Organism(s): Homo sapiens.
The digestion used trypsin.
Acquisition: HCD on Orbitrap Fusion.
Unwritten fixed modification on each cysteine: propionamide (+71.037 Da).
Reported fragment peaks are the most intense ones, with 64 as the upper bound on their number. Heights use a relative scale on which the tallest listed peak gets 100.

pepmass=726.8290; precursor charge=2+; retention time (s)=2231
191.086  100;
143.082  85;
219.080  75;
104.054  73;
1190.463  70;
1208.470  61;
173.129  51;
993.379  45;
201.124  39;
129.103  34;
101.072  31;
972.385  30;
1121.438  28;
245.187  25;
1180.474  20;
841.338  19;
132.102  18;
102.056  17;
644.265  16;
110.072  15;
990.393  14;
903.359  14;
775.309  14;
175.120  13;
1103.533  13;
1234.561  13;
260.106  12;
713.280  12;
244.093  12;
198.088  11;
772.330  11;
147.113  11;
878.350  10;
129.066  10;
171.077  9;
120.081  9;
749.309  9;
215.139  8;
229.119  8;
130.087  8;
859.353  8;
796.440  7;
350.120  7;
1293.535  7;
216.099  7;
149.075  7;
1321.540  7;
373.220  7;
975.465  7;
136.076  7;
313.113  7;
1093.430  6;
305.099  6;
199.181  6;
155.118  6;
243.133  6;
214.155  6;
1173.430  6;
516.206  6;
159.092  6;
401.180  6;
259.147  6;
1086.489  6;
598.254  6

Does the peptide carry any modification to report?
No, nothing to report.

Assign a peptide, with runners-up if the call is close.
SMMQDREDQSIL - 0.99

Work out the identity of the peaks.
immonium Q 101.072; immonium E 102.056; immonium M 104.054; y1 132.102; int. SI-28 173.129; a2 191.086; int. QS-18 198.088; int. SI 201.124; int. QS 216.099; b2 219.080; int. QD 244.093; y2 245.187; int. MQ 260.106; b3 350.120; int. DRE 401.180; int. DRED 516.206; b6 749.309; b7 878.350; b8 993.379; y9 1103.533; b9 1121.438; a10 1180.474; b10-18 1190.463; b10 1208.470

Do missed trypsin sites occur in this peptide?
1 (after R6).

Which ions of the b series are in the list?
b2, b3, b6, b7, b8, b9 and b10.